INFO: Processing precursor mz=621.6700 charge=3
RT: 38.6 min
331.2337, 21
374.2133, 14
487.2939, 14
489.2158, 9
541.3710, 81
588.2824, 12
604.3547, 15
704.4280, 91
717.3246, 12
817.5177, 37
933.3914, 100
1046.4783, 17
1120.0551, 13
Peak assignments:
ion	m/z
y3 +IAK	331.2337
y5 +PI	541.3710
y6 +Y	704.4280
y7 +I	817.5177
b5	588.2824
b6 +E	717.3246
b8 +TD	933.3914
b9 +L	1046.4783
int. LIYP	487.2939
Suggested sequence: VPNNYETDLIYPIIAK
Probability correct: 0.90
Other contenders: n/a
Modifications: none
Monoisotopic mass: 1861.9826 Da
Precursor mass error: +3.0 ppm
Intensity explained: 88%
Bonds covered: 7 of 15
Residues whose order the peaks leave open: V1-Y5, T7-D8, P12-I13, I14-K16

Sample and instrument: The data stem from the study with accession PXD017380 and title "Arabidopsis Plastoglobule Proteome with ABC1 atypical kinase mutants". Sample origin: Arabidopsis thaliana. The sample: strain: Col-0; time: 2.5 weeks growth; medium: soil, 16 hour photoperiod. The proteins were cleaved with trypsin. Acquisition was done on Q Exactive.